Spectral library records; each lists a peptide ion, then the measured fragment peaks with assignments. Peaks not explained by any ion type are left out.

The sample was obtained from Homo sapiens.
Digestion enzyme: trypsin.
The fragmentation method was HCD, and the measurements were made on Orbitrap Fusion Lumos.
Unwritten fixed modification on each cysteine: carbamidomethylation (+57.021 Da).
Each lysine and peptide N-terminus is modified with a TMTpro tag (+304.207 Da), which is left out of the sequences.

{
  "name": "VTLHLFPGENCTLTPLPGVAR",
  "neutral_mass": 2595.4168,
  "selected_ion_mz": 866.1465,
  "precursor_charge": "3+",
  "masses": [110.071, 175.119, 284.123, 378.240, 398.166, 404.283, 434.782, 482.271, 499.298, 505.330, 508.316, 600.404, 618.414, 709.435, 727.478, 755.473, 791.406, 810.482, 868.557, 923.566, 987.630, 1015.625, 1024.612, 1184.644, 1298.687, 1484.753, 1581.804, 1728.868],
  "heights": [36, 8, 8, 100, 11, 11, 39, 8, 24, 15, 7, 7, 69, 53, 8, 43, 12, 31, 25, 25, 10, 27, 20, 15, 16, 8, 51, 7],
  "annotation": ["imm(H)", "y1", "PGE internal", "b4^2", "PGEN internal", "b1", "b5^2", "y5-NH3", "y5", "b2", "b6^2", "b3-H2O", "b3", "y7", "a4", "b4", "y15^2", "y8", "b5", "y9", "a6", "b6", "y10", "y11", "y12", "y14", "y15", "y16"]
}
Reliability: 0.99